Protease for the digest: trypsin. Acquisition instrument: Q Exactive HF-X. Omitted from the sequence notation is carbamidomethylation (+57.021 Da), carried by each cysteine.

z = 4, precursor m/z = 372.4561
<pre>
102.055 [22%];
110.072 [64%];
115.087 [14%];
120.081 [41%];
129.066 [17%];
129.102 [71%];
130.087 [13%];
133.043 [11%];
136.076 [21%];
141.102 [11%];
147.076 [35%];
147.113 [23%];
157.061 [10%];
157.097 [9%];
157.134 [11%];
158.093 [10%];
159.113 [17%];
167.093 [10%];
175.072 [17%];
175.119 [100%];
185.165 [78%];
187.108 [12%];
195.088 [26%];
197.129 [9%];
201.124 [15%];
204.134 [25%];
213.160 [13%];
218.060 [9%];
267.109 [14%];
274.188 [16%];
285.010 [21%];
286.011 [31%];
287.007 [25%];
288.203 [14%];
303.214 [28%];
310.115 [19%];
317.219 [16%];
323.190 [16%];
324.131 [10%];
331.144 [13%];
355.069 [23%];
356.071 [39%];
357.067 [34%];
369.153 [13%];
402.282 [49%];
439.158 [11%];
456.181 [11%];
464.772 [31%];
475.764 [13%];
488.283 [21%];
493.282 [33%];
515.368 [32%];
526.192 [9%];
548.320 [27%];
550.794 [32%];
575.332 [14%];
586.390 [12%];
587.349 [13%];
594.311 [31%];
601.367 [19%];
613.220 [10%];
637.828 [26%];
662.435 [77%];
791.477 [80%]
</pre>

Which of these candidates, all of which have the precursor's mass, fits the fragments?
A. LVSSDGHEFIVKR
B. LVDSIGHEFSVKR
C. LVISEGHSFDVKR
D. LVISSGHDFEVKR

A, LVSSDGHEFIVKR.

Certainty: firm, 99%
Assigned peaks:
ion	m/z
immonium E	102.055
immonium H	110.072
immonium F	120.081
int. SS-CO	147.076
int. SS-H2O	157.061
y1-NH3	158.093
int. VS-CO	159.113
int. GH-CO	167.093
int. SS	175.072
y1	175.119
a2	185.165
int. VS	187.108
int. GH	195.088
b2	213.160
int. HE	267.109
y2	303.214
int. DGH	310.115
int. GHE	324.131
y3	402.282
int. DGHE	439.158
y7²⁺	464.772
y8²⁺	493.282
y4	515.368
y9²⁺	550.794
y10²⁺	594.311
y11²⁺	637.828
y5	662.435
y6	791.477